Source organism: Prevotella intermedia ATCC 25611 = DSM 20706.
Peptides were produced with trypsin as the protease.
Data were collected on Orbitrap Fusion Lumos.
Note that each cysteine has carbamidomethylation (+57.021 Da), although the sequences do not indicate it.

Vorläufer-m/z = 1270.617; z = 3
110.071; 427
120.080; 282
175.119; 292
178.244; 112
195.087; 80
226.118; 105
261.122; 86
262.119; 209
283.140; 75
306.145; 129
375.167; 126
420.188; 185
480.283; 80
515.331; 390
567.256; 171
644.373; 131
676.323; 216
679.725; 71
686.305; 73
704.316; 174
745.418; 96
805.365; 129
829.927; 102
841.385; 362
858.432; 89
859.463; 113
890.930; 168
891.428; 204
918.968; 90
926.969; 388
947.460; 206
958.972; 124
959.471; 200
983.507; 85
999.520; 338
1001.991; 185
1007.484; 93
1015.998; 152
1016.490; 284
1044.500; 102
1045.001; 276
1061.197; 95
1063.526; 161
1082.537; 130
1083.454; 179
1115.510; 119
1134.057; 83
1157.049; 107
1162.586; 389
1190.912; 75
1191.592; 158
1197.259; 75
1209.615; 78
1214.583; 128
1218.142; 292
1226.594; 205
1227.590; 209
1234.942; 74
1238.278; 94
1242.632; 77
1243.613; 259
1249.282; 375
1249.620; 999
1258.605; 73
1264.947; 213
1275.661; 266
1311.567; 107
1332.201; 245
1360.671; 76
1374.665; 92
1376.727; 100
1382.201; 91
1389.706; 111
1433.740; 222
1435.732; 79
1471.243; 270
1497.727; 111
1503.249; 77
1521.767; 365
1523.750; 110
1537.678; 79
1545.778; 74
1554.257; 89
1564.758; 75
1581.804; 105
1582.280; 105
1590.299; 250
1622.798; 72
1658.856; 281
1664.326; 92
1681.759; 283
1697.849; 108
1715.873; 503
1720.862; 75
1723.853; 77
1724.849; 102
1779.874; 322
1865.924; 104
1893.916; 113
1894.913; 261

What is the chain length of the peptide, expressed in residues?
Peptide length = 34 residues.

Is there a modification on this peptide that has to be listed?
Yes, the peptide has oxidation on M26.

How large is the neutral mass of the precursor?
3808.829 Da; that is (m/z − 1.00728) times 3.

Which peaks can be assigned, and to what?
110.071 = imm. H | 120.080 = imm. F | 175.119 = y1 | 283.140 = GPQ internal | 306.145 = b3 | 420.188 = b4 | 515.331 = y5 | 567.256 = b5 | 644.373 = y6 | 676.323 = a6 | 686.305 = b6-18 | 704.316 = b6 | 745.418 = y7 | 805.365 = b7 | 841.385 = b14^2 | 859.463 = y8 | 926.969 = y18-64^2 | 947.460 = b16^2 | 958.972 = y18^2 | 959.471 = y18^2+i | 999.520 = y10-64 | 1007.484 = b17-17^2 | 1015.998 = b17^2 | 1044.500 = b18^2 | 1063.526 = y10 | 1083.454 = b9 | 1157.049 = b20^2 | 1162.586 = y11-64 | 1226.594 = y11 | 1227.590 = b22-17^2 | 1249.282 = parent-64^3 | 1249.620 = parent-64^3+i | 1264.947 = parent-17^3 | 1311.567 = b11 | 1376.727 = y13-64 | 1433.740 = y14-64 | 1471.243 = y27-64^2 | 1497.727 = y14 | 1503.249 = y27^2 | 1658.856 = y16-64 | 1681.759 = b14 | 1715.873 = y17-64 | 1779.874 = y17 | 1865.924 = a16 | 1893.916 = b16

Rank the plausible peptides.
1. SAFNFHTYDIDRVDVLHGPQGTLYGM(ox)NTEGGLIR (99%)

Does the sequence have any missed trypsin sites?
Total missed: 1 (after R12).